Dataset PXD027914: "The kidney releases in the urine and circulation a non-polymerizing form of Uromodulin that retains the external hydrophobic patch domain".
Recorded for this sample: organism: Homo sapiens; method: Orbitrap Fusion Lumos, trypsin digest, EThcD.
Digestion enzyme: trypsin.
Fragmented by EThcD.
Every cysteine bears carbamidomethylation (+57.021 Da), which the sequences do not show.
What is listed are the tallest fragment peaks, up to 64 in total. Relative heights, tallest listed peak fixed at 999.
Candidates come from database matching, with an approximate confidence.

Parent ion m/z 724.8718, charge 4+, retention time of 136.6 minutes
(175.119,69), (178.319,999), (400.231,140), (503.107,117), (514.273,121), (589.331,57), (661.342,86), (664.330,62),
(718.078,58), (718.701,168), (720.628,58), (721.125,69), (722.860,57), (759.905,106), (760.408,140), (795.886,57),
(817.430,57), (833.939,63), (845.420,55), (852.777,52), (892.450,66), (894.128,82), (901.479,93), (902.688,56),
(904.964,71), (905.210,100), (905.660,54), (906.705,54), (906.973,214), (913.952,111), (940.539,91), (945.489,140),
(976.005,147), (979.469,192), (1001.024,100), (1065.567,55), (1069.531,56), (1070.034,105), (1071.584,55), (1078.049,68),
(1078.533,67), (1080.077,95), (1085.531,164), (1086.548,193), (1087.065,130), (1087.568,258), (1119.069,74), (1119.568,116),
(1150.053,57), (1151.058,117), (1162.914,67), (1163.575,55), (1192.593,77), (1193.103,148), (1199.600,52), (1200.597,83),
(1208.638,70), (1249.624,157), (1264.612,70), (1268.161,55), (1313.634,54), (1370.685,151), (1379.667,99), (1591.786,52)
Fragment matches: 906.973 is z15++, 979.469 is c16++, 718.701 is y18+++, 1085.531 is c9, 1249.624 is z21++, 1370.685 is y23++, 1193.103 is z20++ iso1, 400.231 is c3, 760.408 is c6, 514.273 is c4, 1119.568 is z19++ iso1, 913.952 is c15++, 759.905 is z13++, 1070.034 is z18++ iso1, 1379.667 is c11, 940.539 is z8, 661.342 is c5, 1192.593 is z20++, 1119.069 is z19++, 1208.638 is z10, 175.119 is y1, 795.886 is c13++, 1150.053 is c19++, 817.430 is c7, 1069.531 is z18++, 1071.584 is z9, 845.420 is c14++, 1199.600 is c20++
Top candidate: RPENFVGMHFFNPVHMMPLVEVIR, probability 0.99
Modifications: none; Calculated monoisotopic mass: 2895.4499 Da; Precursor error: +2.8 ppm; Matched intensity: 43%; Bond coverage: 15 of 23; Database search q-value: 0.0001